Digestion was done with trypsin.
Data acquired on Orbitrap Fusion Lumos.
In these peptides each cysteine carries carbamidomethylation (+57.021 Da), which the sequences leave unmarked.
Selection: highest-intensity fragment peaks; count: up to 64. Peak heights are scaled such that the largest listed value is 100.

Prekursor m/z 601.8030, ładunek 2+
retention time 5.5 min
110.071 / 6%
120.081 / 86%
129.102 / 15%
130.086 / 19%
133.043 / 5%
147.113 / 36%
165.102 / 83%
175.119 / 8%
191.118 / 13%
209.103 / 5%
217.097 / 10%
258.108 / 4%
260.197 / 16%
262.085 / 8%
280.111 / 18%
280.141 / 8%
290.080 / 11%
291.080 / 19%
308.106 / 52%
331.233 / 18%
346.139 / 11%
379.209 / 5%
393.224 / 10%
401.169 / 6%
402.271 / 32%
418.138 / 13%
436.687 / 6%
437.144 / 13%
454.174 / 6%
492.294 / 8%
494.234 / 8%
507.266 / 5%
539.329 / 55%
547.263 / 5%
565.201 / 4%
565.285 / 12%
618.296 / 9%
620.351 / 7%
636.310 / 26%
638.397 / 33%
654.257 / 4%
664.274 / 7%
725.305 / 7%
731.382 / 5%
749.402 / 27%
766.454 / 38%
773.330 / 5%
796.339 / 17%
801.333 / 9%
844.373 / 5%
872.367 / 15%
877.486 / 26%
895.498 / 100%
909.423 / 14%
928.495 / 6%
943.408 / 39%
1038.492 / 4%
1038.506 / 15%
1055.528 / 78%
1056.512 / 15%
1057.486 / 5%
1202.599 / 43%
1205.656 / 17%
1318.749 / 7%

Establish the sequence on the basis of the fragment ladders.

For precursor m/z 601.8030 and charge 2+: neutral mass 1201.591 Da.

Series: y; read from: C-terminus; start: water plus a proton (19.018):
y1 147.113: +128.095 = K
y2 260.197: +113.084 = L/I
y3 331.233: +71.036 = A
y4 402.271: +71.038 = A
y5 539.329: +137.058 = H
y6 638.397: +99.068 = V
y7 766.454: +128.057 = Q
y8 895.498: +129.044 = E
y9 1055.528: +160.030 = C(+57.02)
Step from the last y ion to MH+: 147.07 = F

b ions in order from the N-terminus, measured from a proton (1.007):
b2 308.106: +307.099 = tentatively C(+57.02) + F, order unknown
b3 437.144: +129.038 = E
b4 565.201: +128.057 = Q
b5 664.274: +99.073 = V
b6 801.333: +137.059 = H
b7 872.367: +71.034 = A
b8 943.408: +71.041 = A
What remains between the final b ion and the whole peptide (MH+, less water)? 241.18 = tentatively K + L/I, order unknown

The match is FCEQVHAAIK (calculated mass 1201.591 Da). Note that the steps do not separate L from I.

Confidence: 99%
Peak identities: 147.113 y1 +K; 260.197 y2 +I; 331.233 y3 +A; 402.271 y4 +A; 539.329 y5 +H; 638.397 y6 +V; 766.454 y7 +Q; 895.498 y8 +E; 1055.528 y9 +C; 308.106 b2 +FC; 437.144 b3 +E; 565.201 b4 +Q; 664.274 b5 +V; 801.333 b6 +H; 401.169 b6++; 872.367 b7 +A; 436.687 b7++; 943.408 b8 +A; 129.102 y1-H2O; 130.086 y1-NH3; 877.486 y8-H2O; 1038.506 y9-NH3; 280.111 a2; 844.373 a7; 1202.599 precursor; 209.103 internal HA; 258.108 internal EQ; 262.085 internal CE-CO; 280.141 internal HAA; 290.080 internal CE; 379.209 internal VHAA; 393.224 internal HAAI; 418.138 internal CEQ; 494.234 internal EQVH; 110.071 imm H; 120.081 imm F; 133.043 imm C(cam)